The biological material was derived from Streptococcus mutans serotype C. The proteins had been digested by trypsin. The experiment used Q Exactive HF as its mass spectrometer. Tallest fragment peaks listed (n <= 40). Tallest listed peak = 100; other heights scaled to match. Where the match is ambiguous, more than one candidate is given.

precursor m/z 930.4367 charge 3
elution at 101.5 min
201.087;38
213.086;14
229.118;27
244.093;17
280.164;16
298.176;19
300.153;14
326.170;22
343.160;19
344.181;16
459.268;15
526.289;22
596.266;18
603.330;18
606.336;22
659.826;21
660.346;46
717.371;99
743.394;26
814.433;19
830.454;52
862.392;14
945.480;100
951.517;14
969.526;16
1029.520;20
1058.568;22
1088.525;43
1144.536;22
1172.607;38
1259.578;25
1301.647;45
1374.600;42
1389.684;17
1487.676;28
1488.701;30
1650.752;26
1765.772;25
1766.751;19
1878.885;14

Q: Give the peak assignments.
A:
mz,ion
201.087,b2
280.164,int PSI-H2O
298.176,int PSI
300.153,b3
343.160,int VEN
459.268,y4
526.289,int PSILD
596.266,b6-H2O
606.336,y5
743.394,y6
814.433,y7
1029.520,y9
1088.525,y19++
1144.536,y10
1259.578,y11
1374.600,y12
1487.676,y13
1650.752,y14
1765.772,y15
1878.885,y16

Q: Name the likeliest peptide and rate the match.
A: EAVENAPSILDYLDDDSQAHFQGVR
Posterior probability: 0.99